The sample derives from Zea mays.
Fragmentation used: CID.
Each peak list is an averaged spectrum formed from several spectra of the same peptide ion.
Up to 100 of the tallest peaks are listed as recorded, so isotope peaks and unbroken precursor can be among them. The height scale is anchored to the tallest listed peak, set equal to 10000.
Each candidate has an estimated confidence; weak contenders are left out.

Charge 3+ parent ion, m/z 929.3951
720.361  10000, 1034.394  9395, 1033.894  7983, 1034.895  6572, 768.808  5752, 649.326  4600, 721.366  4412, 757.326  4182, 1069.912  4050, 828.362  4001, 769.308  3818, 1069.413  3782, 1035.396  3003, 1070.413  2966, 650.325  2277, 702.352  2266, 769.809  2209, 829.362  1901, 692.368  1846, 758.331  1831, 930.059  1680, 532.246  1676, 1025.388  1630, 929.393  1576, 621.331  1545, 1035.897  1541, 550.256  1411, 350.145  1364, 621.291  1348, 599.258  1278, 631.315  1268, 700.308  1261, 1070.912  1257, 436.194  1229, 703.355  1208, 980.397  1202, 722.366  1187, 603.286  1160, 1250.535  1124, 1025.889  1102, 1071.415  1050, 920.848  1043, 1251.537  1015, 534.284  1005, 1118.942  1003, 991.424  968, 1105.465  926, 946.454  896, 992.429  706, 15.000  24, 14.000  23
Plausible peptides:
  YWSLVAPESGC[+57.0215]PSSC[+57.0215]NYAGTYSDSK	0.99
PTMs: carbamidomethylation on C11 and carbamidomethylation on C15
Formula: C120H172N30O43S2
Explained intensity: 93%
Labelled peaks:
* 350.145 = b2
* 436.194 = y4
* 532.246 = b4-H2O
* 550.256 = b4
* 599.258 = y5
* 621.331 = a5
* 631.315 = b5-H2O
* 649.326 = b5
* 650.325 = b5 13C
* 692.368 = a6
* 700.308 = y6
* 702.352 = b6-H2O
* 703.355 = b6-H2O 13C
* 720.361 = b6
* 721.366 = b6 13C
* 722.366 = b6 13C2
* 757.326 = y7
* 758.331 = y7 13C
* 768.808 = y14(2+)
* 769.308 = y14(2+) 13C
* 769.809 = y14(2+) 13C2
* 828.362 = y8
* 829.362 = y8 13C
* 920.848 = y17(2+)
* 929.393 = prec(3+)
* 946.454 = b8
* 991.424 = y9
* 992.429 = y9 13C
* 1025.388 = y19-NH3(2+)
* 1025.889 = y19-NH3(2+) 13C
* 1033.894 = y19(2+)
* 1034.394 = y19(2+) 13C
* 1034.895 = y19(2+) 13C2
* 1035.396 = y19(2+) 13C3
* 1069.413 = y20(2+)
* 1069.912 = y20(2+) 13C
* 1070.413 = y20(2+) 13C2
* 1070.912 = y20(2+) 13C3
* 1105.465 = y10
* 1118.942 = y21(2+)
* 1250.535 = b11
* 1251.537 = b11 13C